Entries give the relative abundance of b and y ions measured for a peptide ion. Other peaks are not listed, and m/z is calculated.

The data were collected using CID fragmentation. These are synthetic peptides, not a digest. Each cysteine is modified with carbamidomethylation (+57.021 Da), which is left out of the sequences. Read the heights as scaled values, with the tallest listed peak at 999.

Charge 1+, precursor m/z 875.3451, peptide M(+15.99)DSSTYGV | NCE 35
263.070 / 60 = b2
338.171 / 30 = y3
350.102 / 80 = b3
437.134 / 40 = b4
439.219 / 70 = y4
526.251 / 60 = y5
538.181 / 150 = b5
613.283 / 90 = y6
701.245 / 999 = b6
758.266 / 460 = b7

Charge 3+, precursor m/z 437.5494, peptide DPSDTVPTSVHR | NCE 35
213.087 / 333 = b2
300.119 / 111 = b3
348.693 / 999 = y6^2+
398.227 / 222 = y7^2+
411.246 / 111 = y3
498.278 / 222 = y4
549.781 / 222 = y10^2+
598.307 / 111 = y11^2+
599.326 / 111 = y5
615.262 / 222 = b6
696.379 / 222 = y6

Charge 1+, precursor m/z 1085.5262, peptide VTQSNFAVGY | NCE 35
416.214 / 10 = b4
530.257 / 30 = b5
556.277 / 30 = y5
670.320 / 20 = y6
677.325 / 180 = b6
748.362 / 300 = b7
757.352 / 40 = y7
847.431 / 999 = b8
885.410 / 60 = y8
904.452 / 270 = b9

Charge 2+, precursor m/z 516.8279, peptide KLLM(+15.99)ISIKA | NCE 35
218.150 / 152 = y2
242.186 / 51 = b2
331.234 / 68 = y3
355.270 / 34 = b3
396.238 / 34 = y7^2+
408.257 / 34 = b7^2+
418.266 / 85 = y4
452.780 / 34 = y8^2+
472.304 / 813 = b8^2+
502.306 / 119 = b4
531.350 / 68 = y5
615.390 / 135 = b5
678.385 / 51 = y6
702.422 / 152 = b6
791.470 / 152 = y7
815.506 / 999 = b7
904.554 / 237 = y8
943.601 / 51 = b8

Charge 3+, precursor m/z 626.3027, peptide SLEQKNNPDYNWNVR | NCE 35
201.123 / 60 = b2
274.187 / 10 = y2
330.166 / 30 = b3
344.680 / 10 = y5^2+
388.230 / 80 = y3
407.706 / 30 = b7^2+
426.212 / 40 = y6^2+
456.233 / 20 = b8^2+
458.225 / 20 = b4
513.746 / 120 = b9^2+
532.251 / 260 = y8^2+
574.310 / 150 = y4
586.320 / 20 = b5
589.273 / 40 = y9^2+
595.278 / 120 = b10^2+
646.294 / 10 = y10^2+
652.299 / 60 = b11^2+
688.353 / 170 = y5
700.362 / 20 = b6
710.342 / 110 = y11^2+
745.339 / 30 = b12^2+
774.371 / 330 = y12^2+
802.360 / 20 = b13^2+
814.405 / 150 = b7
838.892 / 999 = y13^2+
851.416 / 160 = y6
966.443 / 30 = y7
1026.485 / 20 = b9
1063.496 / 30 = y8

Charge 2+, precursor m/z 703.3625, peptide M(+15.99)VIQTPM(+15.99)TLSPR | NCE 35
247.111 / 190 = b2
272.172 / 170 = y2
359.204 / 709 = y3
360.195 / 480 = b3
409.215 / 20 = y7^2+
459.739 / 20 = y8^2+
472.288 / 40 = y4
488.254 / 220 = b4
523.769 / 20 = y9^2+
573.336 / 60 = y5
580.311 / 200 = y10^2+
589.301 / 410 = b5
686.354 / 130 = b6
720.371 / 10 = y6
817.424 / 999 = y7
833.390 / 30 = b7
918.471 / 649 = y8
934.437 / 30 = b8
1046.530 / 939 = y9
1047.521 / 889 = b9
1134.553 / 170 = b10
1159.614 / 430 = y10
1258.682 / 10 = y11

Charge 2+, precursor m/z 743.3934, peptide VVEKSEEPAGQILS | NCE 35
328.187 / 10 = b3
332.218 / 20 = y3
456.282 / 40 = b4
460.277 / 10 = y4
517.298 / 30 = y5
543.314 / 20 = b5
577.788 / 180 = b11^2+
579.804 / 20 = y11^2+
588.335 / 20 = y6
634.330 / 599 = b12^2+
644.325 / 100 = y12^2+
672.356 / 130 = b6
685.388 / 579 = y7
690.872 / 999 = b13^2+
693.859 / 20 = y13^2+
801.399 / 589 = b7
814.430 / 100 = y8
943.473 / 20 = y9
969.489 / 80 = b9
1026.510 / 30 = b10
1030.505 / 60 = y10
1154.569 / 140 = b11
1158.600 / 20 = y11
1267.653 / 150 = b12
1287.643 / 30 = y12

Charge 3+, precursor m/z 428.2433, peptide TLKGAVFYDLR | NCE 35
144.605 / 20 = y2^2+
175.119 / 40 = y1
202.119 / 20 = y3^2+
215.139 / 70 = b2
283.650 / 609 = y4^2+
285.684 / 150 = b6^2+
288.203 / 210 = y2
343.234 / 70 = b3
357.184 / 939 = y5^2+
359.218 / 559 = b7^2+
400.255 / 30 = b4
403.230 / 619 = y3
406.719 / 70 = y6^2+
440.750 / 140 = b8^2+
442.237 / 30 = y7^2+
471.293 / 70 = b5
498.263 / 170 = b9^2+
534.795 / 220 = y9^2+
554.805 / 20 = b10^2+
566.293 / 999 = y4
570.361 / 819 = b6
591.338 / 70 = y10^2+
713.362 / 210 = y5
717.429 / 370 = b7

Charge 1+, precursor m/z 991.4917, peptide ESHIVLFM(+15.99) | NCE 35
313.122 / 20 = y2
354.141 / 50 = b3
426.206 / 20 = y3
467.225 / 170 = b4
525.274 / 90 = y4
566.293 / 500 = b5
638.358 / 20 = y5
679.377 / 709 = b6
775.417 / 210 = y6
826.446 / 999 = b7
862.449 / 30 = y7

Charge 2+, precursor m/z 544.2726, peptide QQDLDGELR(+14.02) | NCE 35
189.135 / 80 = y1
257.124 / 50 = b2
302.219 / 400 = y2
358.701 / 10 = y6^2+
372.151 / 10 = b3
416.214 / 10 = y7^2+
431.261 / 100 = y3
480.243 / 50 = y8^2+
485.235 / 20 = b4
488.283 / 819 = y4
600.262 / 30 = b5
603.310 / 999 = y5
716.394 / 130 = y6
786.326 / 50 = b7
831.421 / 250 = y7
899.411 / 10 = b8